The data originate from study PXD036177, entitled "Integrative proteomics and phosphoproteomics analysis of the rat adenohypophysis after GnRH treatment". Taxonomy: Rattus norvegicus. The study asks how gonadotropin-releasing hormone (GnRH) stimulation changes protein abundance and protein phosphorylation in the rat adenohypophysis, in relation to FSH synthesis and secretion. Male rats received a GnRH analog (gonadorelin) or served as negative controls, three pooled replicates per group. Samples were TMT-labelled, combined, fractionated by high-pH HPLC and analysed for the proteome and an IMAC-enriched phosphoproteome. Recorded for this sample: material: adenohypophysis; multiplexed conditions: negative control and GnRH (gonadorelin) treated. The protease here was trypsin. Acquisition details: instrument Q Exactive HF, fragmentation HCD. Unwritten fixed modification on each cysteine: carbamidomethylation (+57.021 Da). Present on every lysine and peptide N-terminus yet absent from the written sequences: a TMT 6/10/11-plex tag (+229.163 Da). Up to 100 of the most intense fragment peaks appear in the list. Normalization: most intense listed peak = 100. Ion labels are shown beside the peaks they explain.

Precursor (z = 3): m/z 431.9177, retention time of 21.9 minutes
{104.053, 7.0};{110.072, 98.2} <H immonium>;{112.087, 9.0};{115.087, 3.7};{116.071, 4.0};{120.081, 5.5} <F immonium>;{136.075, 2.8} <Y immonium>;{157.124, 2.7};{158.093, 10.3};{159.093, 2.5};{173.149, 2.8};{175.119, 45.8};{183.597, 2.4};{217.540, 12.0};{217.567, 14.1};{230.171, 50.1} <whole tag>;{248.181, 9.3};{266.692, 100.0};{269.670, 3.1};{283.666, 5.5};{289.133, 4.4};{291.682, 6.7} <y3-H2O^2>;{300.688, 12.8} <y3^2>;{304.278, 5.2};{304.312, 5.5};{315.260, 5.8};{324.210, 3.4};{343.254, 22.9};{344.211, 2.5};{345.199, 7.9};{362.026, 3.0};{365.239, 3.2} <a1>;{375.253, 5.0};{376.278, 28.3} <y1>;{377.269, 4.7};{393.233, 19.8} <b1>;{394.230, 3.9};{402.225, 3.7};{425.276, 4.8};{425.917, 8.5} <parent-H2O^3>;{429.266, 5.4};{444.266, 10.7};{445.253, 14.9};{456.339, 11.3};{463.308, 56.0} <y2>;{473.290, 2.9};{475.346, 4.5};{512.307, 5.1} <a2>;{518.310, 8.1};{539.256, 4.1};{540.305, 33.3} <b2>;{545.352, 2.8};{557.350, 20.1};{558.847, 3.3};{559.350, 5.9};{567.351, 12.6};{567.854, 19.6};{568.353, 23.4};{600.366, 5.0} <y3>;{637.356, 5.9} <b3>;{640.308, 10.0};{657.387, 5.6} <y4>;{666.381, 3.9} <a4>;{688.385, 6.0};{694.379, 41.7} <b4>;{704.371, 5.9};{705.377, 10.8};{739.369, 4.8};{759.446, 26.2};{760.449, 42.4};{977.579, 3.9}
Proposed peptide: YFPGHSK (99%)
PTMs: only the fixed ones
Elemental formula: C56[13C]8H94N12[15N]2O14
Matched intensity: 40%
Backbone bonds with an ion: 6 of 6
Source protein: WD repeat-containing protein 82 (Wdr82, M0R565)
Protein positions: 102-108
Species: Rattus norvegicus
Neutral mass: 1292.731 Da